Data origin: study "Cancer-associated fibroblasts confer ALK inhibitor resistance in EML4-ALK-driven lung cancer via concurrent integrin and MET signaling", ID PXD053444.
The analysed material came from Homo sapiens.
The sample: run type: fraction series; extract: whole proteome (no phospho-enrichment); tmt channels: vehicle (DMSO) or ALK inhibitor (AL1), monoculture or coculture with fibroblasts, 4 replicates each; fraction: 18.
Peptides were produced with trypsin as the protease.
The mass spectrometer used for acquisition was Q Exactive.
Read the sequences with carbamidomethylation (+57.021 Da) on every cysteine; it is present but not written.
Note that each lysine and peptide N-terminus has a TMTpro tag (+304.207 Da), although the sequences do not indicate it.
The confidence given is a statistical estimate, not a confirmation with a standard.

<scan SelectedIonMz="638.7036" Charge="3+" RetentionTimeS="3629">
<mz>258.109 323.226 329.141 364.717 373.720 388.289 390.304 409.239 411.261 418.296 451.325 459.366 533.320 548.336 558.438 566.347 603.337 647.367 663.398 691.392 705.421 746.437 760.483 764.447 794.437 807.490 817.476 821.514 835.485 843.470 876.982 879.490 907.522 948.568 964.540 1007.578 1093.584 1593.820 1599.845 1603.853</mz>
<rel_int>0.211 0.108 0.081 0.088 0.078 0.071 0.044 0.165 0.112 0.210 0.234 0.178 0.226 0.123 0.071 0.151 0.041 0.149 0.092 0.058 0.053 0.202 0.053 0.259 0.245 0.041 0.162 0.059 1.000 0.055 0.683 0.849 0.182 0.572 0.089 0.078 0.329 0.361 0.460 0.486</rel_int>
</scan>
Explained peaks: 451.325 is y_1 +K, 566.347 is y_2 +D, 821.514 is y_4 +VR, 411.261 is y_4 2+, 1007.578 is y_6 +GE, 691.392 is y_9 2+ +NFL, 418.296 is b_1 +L, 533.320 is b_2 +D, 647.367 is b_3 +N, 794.437 is b_4 +F, 907.522 is b_5 +L, 964.540 is b_6 +G, 1093.584 is b_7 +E, 548.336 is y_2-H2O, 705.421 is y_3-NH3, 390.304 is a_1
Plausible peptides:
- LDNFLGEVRDK (very high)
Modified residues: only the fixed ones
Monoisotopic mass: 1913.0868 Da
Error: +1.2 ppm
Matched intensity: 27%
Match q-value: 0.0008
Organism: Homo sapiens
Neutral mass: 1913.089 Da
Residues the ladder does not order: V8-R9